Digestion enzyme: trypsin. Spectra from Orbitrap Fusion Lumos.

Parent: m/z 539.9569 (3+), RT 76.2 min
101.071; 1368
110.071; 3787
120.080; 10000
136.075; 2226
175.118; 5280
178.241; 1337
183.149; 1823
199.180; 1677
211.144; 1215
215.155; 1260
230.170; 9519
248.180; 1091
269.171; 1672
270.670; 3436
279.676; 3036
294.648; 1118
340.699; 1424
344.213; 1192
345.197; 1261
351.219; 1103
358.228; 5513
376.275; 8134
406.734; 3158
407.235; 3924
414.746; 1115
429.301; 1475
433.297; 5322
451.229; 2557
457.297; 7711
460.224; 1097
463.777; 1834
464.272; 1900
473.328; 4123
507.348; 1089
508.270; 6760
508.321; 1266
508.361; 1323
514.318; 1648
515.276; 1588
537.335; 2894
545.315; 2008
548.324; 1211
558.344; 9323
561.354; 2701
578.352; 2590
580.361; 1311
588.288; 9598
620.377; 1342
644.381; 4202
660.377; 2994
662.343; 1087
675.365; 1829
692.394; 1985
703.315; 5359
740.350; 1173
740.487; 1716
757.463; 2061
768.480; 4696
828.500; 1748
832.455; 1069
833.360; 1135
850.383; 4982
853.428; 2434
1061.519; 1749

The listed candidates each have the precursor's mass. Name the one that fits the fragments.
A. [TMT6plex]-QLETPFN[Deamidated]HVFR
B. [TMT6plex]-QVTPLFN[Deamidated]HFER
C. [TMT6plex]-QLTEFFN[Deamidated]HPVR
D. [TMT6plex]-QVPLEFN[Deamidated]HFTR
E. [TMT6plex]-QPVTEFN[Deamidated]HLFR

Answer: B, [TMT6plex]-QVTPLFN[Deamidated]HFER.

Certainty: 0.99
Fragment ions:
175.118: y1
451.229: y3
588.288: y4
294.648: y4++
703.315: y5
850.383: y6
358.228: b1
457.297: b2
558.344: b3
768.480: b5
833.360: y6-NH3
429.301: a2
740.487: a5
101.071: imm Q
110.071: imm H
120.080: imm F
230.170: tag ion